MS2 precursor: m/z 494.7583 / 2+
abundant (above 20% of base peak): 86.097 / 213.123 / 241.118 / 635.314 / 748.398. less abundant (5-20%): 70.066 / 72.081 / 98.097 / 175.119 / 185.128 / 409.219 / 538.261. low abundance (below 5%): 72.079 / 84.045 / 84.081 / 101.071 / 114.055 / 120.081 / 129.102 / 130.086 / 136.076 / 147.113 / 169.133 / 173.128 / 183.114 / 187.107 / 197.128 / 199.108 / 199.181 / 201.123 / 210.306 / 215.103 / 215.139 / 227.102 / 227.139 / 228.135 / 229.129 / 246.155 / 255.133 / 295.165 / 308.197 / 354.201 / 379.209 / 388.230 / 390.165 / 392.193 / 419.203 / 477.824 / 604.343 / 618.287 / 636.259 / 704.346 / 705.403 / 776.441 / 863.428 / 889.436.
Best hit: [Delta:H(2)C(2)]-VDLPEYAR
Est. probability: 0.85
Could also be: something else (confidence 0.15)
Calculated mass: 987.5025 Da; From protein: Putative subtilase family protein (NCAV_0189, A0A2K5AP55); Stretches of unproven order: none
Matched peaks: 70.07 [imm P]; 72.08 [imm V]; 84.05 [imm E-H2O]; 86.10 [imm L/I]; 98.10 [a1]; 136.08 [imm Y]; 175.12 [y1]; 199.11 [internal-PE-CO]; 213.12 [a2]; 227.10 [internal-PE]; 229.13 [y2-NH3]; 241.12 [b2]; 246.16 [y2]; 354.20 [b3]; 390.17 [internal-PEY]; 392.19 [y3-NH3]; 409.22 [y3]; 538.26 [y4]; 618.29 [y5-NH3]; 635.31 [y5]; 748.40 [y6]; 863.43 [y7]

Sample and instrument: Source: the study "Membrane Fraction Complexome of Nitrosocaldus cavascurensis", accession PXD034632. The analysed material came from Candidatus Nitrosocaldus cavascurensis. Sample details: material: cell membrane fraction; medium: freshwater medium with 1 mM ammonium chloride and 1 mM pyruvate; setting: bioreactor batch culture at 68 °C, pH 7.0; extract: n-dodecyl-beta-D-maltoside solubilized membrane proteins, blue-native PAGE gel bands. Peptides were generated by digestion with trypsin. Acquisition was done on Q Exactive HF. The peak lists were processed by MaxQuant, which moves fragments of known charge to their 1+ m/z.